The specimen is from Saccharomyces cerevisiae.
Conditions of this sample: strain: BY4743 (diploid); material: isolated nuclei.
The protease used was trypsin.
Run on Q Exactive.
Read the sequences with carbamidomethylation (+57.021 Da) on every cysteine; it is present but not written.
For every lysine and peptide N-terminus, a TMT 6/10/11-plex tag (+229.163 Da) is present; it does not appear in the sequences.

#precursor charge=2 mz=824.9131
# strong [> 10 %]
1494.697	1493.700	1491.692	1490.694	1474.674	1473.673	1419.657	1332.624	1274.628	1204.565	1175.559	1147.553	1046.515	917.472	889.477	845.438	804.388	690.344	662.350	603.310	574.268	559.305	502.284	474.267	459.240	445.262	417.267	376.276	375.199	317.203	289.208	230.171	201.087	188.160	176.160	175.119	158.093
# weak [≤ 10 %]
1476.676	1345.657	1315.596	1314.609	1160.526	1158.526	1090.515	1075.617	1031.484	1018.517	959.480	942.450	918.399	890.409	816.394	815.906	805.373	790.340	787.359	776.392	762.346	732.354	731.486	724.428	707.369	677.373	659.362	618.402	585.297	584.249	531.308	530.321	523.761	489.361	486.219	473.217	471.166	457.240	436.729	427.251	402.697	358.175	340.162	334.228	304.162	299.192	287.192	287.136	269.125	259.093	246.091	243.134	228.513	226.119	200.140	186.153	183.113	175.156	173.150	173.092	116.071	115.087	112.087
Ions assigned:
112.087: R-17 immonium
158.093: y1-17
173.092: int(AE-28)
175.119: y1
201.087: int(AE)
230.171: tag ion
243.134: int(IE)
246.091: int(MN)
259.093: int(EE)
287.136: y2-17
289.208: a1
304.162: y2
317.203: b1
358.175: y3-17
375.199: y3
417.267: a2
427.251: b2-18
445.262: b2
457.240: y4-17
474.267: y4
486.219: int(NIEE)
502.284: b3
531.308: a4
559.305: b4
585.297: y5-18
603.310: y5
662.350: a5
690.344: b5
732.354: y6
776.392: a6
787.359: b6-17
804.388: b6
815.906: precursor-18(2+)
816.394: precursor-17(2+)
845.438: y7
889.477: a7
917.472: b7
942.450: y8-17
959.480: y8
1018.517: a8
1046.515: b8
1090.515: y9
1147.553: y10
1158.526: b9-17
1175.559: b9
1204.565: y11
1274.628: b10
1314.609: y12-18
1315.596: y12-17
1332.624: y12
1345.657: b11
Assignment: SQGGMNIEEVAER - very strong, 99%
PTMs: only the fixed ones
Chemical formula: C64[13C]4H114N19[15N]O25S
Monoisotopic mass: 1647.8089 Da
Protein: Succinate--CoA ligase [ADP-forming] subunit beta, mitochondrial (LSC2, P53312)
Residues: 164-176
Species: Saccharomyces cerevisiae
Precursor neutral mass: 1647.812 Da
Cleavage: one end was not made by the enzyme